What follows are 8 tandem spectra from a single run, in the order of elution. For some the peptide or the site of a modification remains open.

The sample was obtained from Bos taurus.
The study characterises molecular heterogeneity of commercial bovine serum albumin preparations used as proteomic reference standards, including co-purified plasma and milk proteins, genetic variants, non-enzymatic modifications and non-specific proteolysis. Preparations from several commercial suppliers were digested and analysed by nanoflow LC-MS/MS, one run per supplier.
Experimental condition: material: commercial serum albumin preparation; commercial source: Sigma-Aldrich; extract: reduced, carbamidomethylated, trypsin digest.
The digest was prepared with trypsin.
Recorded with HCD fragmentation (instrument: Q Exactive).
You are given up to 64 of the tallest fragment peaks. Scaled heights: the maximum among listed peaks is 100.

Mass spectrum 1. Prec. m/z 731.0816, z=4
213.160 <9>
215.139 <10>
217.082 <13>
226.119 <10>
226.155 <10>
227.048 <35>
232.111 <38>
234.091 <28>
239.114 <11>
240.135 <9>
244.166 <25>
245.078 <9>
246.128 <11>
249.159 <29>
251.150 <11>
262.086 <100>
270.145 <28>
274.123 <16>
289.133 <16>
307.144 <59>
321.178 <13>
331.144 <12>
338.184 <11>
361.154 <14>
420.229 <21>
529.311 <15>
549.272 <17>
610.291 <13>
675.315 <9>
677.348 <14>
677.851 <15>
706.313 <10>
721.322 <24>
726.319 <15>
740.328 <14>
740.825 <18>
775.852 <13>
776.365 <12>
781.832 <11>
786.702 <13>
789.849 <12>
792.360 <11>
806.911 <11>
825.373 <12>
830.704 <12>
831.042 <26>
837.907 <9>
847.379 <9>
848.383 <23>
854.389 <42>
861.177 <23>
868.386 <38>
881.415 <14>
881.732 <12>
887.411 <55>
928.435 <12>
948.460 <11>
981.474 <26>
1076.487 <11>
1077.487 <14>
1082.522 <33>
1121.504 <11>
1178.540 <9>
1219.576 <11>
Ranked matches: {"TC[Carbamidomethyl]VADESH[Carbamidomethyl]AGC[Carbamidomethyl]EKSLHTLFGDELC[Carbamidomethyl]K": "less likely", "TC[Carbamidomethyl]VADESHAGC[Carbamidomethyl]EK[Carbamidomethyl]SLHTLFGDELC[Carbamidomethyl]K": "less likely", "TC[Carbamidomethyl]VADESHAGC[Carbamidomethyl]E[Carbamidomethyl]KSLHTLFGDELC[Carbamidomethyl]K": "less likely", "TC[Carbamidomethyl]VADE[Carbamidomethyl]SHAGC[Carbamidomethyl]EKSLHTLFGDELC[Carbamidomethyl]K": "less likely"}
Ion assignments for the leading candidate:
m/z 215.139: internal TL
m/z 217.082: internal ES
m/z 234.091: a2
m/z 239.114: internal HT
m/z 245.078: internal DE
m/z 246.128: internal LC[Carbamidomethyl]-CO
m/z 251.150: internal LH
m/z 262.086: b2
m/z 274.123: internal LC[Carbamidomethyl]
m/z 289.133: y2-H2O
m/z 307.144: y2
m/z 331.144: internal C[Carbamidomethyl]VA
m/z 338.184: internal SLH
m/z 361.154: b3
m/z 420.229: y3
m/z 549.272: y4
m/z 610.291: y10++
m/z 721.322: y6
m/z 792.360: y20+++
m/z 830.704: y21+++
m/z 831.042: y21+++ M+1
m/z 854.389: y22+++
m/z 868.386: y7
m/z 887.411: y23+++
m/z 981.474: y8
m/z 1082.522: y9
m/z 1219.576: y10

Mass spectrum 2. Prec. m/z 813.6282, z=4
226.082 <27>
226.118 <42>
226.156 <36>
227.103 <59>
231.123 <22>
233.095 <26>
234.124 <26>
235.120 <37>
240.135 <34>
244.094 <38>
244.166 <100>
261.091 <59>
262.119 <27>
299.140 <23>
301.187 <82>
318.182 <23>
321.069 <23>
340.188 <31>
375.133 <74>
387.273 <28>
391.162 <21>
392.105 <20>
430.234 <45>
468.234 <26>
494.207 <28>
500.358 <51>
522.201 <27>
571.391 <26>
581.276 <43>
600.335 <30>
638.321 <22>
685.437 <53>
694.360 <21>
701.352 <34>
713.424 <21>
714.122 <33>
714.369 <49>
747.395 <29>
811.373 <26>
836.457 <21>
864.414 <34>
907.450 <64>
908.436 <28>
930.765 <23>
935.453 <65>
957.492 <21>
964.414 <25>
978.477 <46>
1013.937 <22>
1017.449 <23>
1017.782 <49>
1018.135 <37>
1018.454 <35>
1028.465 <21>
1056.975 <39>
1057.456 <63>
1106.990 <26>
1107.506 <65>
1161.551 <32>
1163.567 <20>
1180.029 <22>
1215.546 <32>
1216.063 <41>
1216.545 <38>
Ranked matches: {"TVMENFVAFVGKC[Carbamidomethyl]C[Carbamidomethyl]AADDKEAC[Carbamidomethyl]FAVEGPK via the M+1 peak": "highly likely"}
Ion assignments:
m/z 226.156: y2-H2O
m/z 244.166: y2
m/z 301.187: y3
m/z 318.182: internal FVA
m/z 375.133: internal MEN
m/z 391.162: internal ENF
m/z 392.105: internal C[Carbamidomethyl]C[Carbamidomethyl]A
m/z 430.234: y4
m/z 522.201: internal MENF
m/z 600.335: y6
m/z 747.395: y7
m/z 907.450: y8
m/z 930.765: y25+++
m/z 964.414: y17++
m/z 978.477: y9
m/z 1017.449: y27+++
m/z 1017.782: y27+++ M+1
m/z 1028.465: y18++
m/z 1056.975: y19++
m/z 1107.506: y10
m/z 1180.029: y21++
m/z 1215.546: y22++

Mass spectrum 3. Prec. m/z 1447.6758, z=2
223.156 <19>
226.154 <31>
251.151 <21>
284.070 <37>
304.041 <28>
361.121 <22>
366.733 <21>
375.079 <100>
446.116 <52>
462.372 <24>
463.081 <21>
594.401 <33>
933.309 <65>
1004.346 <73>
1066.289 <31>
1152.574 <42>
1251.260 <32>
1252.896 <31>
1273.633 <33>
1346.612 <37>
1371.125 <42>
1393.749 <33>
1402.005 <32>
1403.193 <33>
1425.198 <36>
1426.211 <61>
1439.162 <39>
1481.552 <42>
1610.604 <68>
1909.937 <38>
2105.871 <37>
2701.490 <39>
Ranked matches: {"C[Pyro-carbamidomethyl]C[Carbamidomethyl]AADDKEAC[Carbamidomethyl]FAVEGPKLVVSTQTALA": "about even"}
Ion assignments:
m/z 226.154: internal PK
m/z 304.041: b2
m/z 361.121: internal EAC[Carbamidomethyl]
m/z 375.079: b3
m/z 446.116: b4
m/z 933.309: b8
m/z 1004.346: b9
m/z 1346.612: b25++
m/z 1439.162: precursor-NH3++
m/z 1481.552: b13
m/z 1610.604: b14

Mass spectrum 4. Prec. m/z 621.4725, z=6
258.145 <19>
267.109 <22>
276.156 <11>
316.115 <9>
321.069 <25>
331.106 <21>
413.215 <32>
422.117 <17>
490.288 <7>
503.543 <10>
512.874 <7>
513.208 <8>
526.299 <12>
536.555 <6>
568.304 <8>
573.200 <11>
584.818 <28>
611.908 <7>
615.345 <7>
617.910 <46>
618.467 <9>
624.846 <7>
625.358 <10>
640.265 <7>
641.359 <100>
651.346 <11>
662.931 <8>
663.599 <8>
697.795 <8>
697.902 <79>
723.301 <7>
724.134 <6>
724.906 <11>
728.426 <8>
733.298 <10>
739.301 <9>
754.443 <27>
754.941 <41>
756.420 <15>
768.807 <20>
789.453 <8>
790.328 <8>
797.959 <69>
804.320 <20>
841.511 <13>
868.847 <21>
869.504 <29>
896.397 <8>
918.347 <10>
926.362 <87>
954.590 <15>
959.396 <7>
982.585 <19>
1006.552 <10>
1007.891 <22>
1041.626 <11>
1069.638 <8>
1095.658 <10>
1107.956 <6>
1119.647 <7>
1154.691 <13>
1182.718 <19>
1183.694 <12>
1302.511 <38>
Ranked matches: {"C[Carbamidomethyl]C[Carbamidomethyl]TKPESERMPC[Carbamidomethyl]AEDYLSLILNRLC[Carbamidomethyl]VLHEK via the M+2 peak": "almost certain"}
Ion assignments:
m/z 258.145: y2-H2O
m/z 267.109: internal HE
m/z 276.156: y2
m/z 316.115: internal AED
m/z 321.069: b2
m/z 413.215: y3
m/z 422.117: b3
m/z 512.874: b12+++
m/z 513.208: b12+++ M+1
m/z 526.299: y4
m/z 536.555: b13+++
m/z 573.200: internal PC[Carbamidomethyl]AED
m/z 584.818: y9++
m/z 617.910: b15+++
m/z 640.265: b10++
m/z 641.359: y10++
m/z 697.902: y11++
m/z 754.443: y12++
m/z 754.941: y12++ M+1
m/z 768.807: b12++
m/z 789.453: y13-NH3++
m/z 797.959: y13++
m/z 804.320: b13++
m/z 868.847: b14++
m/z 926.362: b15++
m/z 1007.891: b16++
m/z 1107.956: b18++

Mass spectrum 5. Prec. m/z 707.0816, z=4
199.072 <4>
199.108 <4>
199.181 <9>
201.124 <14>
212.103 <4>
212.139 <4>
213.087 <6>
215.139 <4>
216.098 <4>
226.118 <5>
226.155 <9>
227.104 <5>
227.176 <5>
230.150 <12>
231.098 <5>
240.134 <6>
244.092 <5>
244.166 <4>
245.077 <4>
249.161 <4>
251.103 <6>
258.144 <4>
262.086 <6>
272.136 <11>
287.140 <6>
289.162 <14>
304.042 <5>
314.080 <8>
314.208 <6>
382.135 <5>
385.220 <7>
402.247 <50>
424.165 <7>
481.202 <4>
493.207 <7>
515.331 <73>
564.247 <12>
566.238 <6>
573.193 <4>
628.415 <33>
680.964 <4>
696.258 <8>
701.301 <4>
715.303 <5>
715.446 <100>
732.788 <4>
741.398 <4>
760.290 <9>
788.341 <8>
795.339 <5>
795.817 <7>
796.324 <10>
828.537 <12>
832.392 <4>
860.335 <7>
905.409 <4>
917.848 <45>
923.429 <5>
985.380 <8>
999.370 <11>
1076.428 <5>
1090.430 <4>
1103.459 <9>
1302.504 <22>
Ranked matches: {"C[Pyro-carbamidomethyl]C[Carbamidomethyl]TKPESERMPC[Carbamidomethyl]AEDYLSLILNR": "highly likely"}
Mass error: +11.3 ppm
Ion assignments:
m/z 199.108: internal PE-CO
m/z 199.181: internal LI-CO
m/z 201.124: internal LS
m/z 212.139: internal TK-H2O
m/z 226.155: internal KP
m/z 227.104: internal PE
m/z 227.176: internal LI
m/z 230.150: internal TK
m/z 245.077: internal ED
m/z 262.086: internal C[Carbamidomethyl]T
m/z 272.136: y2-NH3
m/z 289.162: y2
m/z 304.042: b2
m/z 314.208: internal LSL
m/z 385.220: y3-NH3
m/z 402.247: y3
m/z 515.331: y4
m/z 566.238: b9++
m/z 628.415: y5
m/z 715.446: y6
m/z 760.290: b12++
m/z 795.817: b13++
m/z 796.324: b13++ M+1
m/z 828.537: y7
m/z 860.335: b14++
m/z 917.848: b15++
m/z 999.370: b16++
m/z 1090.430: b18-H2O++

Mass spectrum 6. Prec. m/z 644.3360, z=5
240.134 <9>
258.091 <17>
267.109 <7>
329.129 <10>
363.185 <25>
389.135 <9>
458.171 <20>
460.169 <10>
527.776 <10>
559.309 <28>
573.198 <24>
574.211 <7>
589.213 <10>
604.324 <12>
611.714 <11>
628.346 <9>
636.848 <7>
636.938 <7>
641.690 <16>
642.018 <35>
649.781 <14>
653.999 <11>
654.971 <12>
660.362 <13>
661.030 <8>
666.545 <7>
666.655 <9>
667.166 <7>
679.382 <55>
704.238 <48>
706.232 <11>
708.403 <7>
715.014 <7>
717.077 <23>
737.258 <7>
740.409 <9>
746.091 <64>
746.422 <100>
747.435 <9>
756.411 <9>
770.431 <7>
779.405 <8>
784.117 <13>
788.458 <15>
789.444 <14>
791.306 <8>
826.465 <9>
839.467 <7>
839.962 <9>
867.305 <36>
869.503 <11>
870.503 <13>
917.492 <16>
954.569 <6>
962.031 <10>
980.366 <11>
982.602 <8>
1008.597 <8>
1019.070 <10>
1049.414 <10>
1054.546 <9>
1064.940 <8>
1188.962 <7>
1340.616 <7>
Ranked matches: {"MPC[Carbamidomethyl]AEDYLSLILNRLC[Carbamidomethyl]VLHEKTPVSEK via the M+2 peak": "almost certain"}
Ion assignments:
m/z 258.091: internal PC[Carbamidomethyl]
m/z 267.109: internal HE
m/z 329.129: internal PC[Carbamidomethyl]A
m/z 363.185: y3
m/z 389.135: b3
m/z 458.171: internal PC[Carbamidomethyl]AE
m/z 460.169: b4
m/z 527.776: y9++
m/z 559.309: y5
m/z 573.198: internal PC[Carbamidomethyl]AED
m/z 589.213: b5
m/z 641.690: y16+++
m/z 660.362: y6
m/z 679.382: y17+++
m/z 704.238: b6
m/z 717.077: y18+++
m/z 746.091: y19+++
m/z 746.422: y19+++ M+1
m/z 770.431: y7-H2O
m/z 788.458: y7
m/z 839.467: y14-H2O++
m/z 839.962: y14-NH3++
m/z 867.305: b7
m/z 917.492: y8
m/z 962.031: y16++
m/z 980.366: b8
m/z 1049.414: b9-H2O
m/z 1054.546: y9

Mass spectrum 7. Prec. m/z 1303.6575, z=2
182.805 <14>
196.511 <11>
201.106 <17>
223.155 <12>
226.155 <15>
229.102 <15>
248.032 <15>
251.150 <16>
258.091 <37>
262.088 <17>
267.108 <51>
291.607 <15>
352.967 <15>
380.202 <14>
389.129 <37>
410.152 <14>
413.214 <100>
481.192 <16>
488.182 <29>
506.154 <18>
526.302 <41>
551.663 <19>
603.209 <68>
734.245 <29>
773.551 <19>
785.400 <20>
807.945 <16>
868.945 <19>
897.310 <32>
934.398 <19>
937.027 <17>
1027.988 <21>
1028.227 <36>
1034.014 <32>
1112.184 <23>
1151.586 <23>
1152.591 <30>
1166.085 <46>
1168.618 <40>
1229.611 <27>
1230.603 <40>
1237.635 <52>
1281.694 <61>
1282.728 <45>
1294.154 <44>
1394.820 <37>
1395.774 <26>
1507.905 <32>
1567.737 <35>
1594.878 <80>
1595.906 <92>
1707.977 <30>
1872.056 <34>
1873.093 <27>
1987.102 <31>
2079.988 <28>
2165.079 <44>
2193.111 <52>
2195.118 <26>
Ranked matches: {"MPC[Carbamidomethyl]TEDYLSLILNRLC[Carbamidomethyl]VLHEK via the M+2 peak": "more likely than not", "MPC[Carbamidomethyl]TEDYLSLILN[Deamidated]RLC[Carbamidomethyl]VLHEK via the M+1 peak": "less likely"}
Ion assignments for the leading candidate:
m/z 201.106: a2
m/z 229.102: b2
m/z 389.129: b3
m/z 413.214: y3
m/z 488.182: internal PC[Carbamidomethyl]TE
m/z 506.154: internal C[Carbamidomethyl]TED
m/z 526.302: y4
m/z 603.209: internal PC[Carbamidomethyl]TED
m/z 734.245: b6
m/z 785.400: y6
m/z 897.310: b7
m/z 1151.586: y9-NH3
m/z 1152.591: y9-NH3 M+1
m/z 1168.618: y9
m/z 1229.611: b20++
m/z 1281.694: y10
m/z 1294.154: precursor-NH3++
m/z 1394.820: y11
m/z 1507.905: y12
m/z 1594.878: y13
m/z 1707.977: y14

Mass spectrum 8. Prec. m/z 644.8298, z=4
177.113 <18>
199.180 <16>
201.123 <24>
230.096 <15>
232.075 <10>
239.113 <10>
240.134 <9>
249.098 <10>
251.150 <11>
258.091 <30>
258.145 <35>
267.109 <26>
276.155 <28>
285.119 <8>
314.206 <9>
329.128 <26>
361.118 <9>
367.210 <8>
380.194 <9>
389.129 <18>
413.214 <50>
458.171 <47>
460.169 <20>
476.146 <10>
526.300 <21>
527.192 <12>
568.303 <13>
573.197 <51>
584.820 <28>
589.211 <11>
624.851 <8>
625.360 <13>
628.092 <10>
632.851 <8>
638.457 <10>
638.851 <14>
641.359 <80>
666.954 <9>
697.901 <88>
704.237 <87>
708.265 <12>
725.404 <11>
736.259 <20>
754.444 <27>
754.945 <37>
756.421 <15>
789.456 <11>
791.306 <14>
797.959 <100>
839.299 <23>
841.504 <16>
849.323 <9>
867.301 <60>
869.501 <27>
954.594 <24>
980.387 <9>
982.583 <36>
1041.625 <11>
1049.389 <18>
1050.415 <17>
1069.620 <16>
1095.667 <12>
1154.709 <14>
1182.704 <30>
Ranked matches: {"MPC[Carbamidomethyl]AEDYLSLILNRLC[Carbamidomethyl]VLHEK via the M+2 peak": "almost certain"}
Ion assignments:
m/z 201.123: internal LS
m/z 230.096: internal PC[Carbamidomethyl]-CO
m/z 232.075: internal C[Carbamidomethyl]A
m/z 239.113: internal HE-CO
m/z 249.098: internal HE-H2O
m/z 251.150: internal LH
m/z 258.091: internal PC[Carbamidomethyl]
m/z 258.145: y2-H2O
m/z 267.109: internal HE
m/z 276.155: y2
m/z 314.206: internal LSL
m/z 329.128: internal PC[Carbamidomethyl]A
m/z 361.118: internal C[Carbamidomethyl]AE
m/z 380.194: internal LHE
m/z 389.129: b3
m/z 413.214: y3
m/z 458.171: internal PC[Carbamidomethyl]AE
m/z 460.169: b4
m/z 476.146: internal C[Carbamidomethyl]AED
m/z 526.300: y4
m/z 573.197: internal PC[Carbamidomethyl]AED
m/z 584.820: y9++
m/z 589.211: b5
m/z 632.851: y10-NH3++
m/z 641.359: y10++
m/z 697.901: y11++
m/z 704.237: b6
m/z 736.259: internal PC[Carbamidomethyl]AEDY
m/z 754.444: y12++
m/z 754.945: y12++ M+1
m/z 797.959: y13++
m/z 867.301: b7
m/z 980.387: b8